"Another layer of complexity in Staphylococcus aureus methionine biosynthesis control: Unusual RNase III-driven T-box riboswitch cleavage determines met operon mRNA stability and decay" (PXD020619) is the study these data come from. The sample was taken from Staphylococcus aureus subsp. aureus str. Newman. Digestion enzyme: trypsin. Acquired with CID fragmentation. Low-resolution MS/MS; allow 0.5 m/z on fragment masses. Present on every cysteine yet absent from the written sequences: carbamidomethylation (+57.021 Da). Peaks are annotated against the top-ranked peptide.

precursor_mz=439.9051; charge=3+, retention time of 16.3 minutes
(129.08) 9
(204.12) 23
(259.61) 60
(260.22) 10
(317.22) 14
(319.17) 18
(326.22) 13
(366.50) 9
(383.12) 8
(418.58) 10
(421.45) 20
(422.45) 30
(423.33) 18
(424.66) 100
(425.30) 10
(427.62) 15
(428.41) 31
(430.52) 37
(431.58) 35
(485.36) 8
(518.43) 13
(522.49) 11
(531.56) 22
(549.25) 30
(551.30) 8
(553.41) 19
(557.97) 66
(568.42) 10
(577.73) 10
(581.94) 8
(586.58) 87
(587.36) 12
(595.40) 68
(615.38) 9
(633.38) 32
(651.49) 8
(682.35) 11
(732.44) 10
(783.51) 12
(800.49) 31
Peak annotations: 129.08 = y1-18 or b2(2+) | 204.12 = y2 | 317.22 = y6(2+) | 319.17 = y3 | 485.36 = b4 | 518.43 = y5 | 522.49 = y10-18(2+) | 531.56 = y10(2+) | 557.97 = b10(2+) | 568.42 = b5-18 | 586.58 = b11(2+) | 595.40 = y11(2+) | 633.38 = y6 | 732.44 = y7 | 800.49 = b7
Candidates:
1. KQEVTVDAKN(deam)GK (confidence 99%)
Molecular formula: C55H96N16O21 | Mass error: -0.1 ppm | Backbone bonds with an ion: 9 of 11 | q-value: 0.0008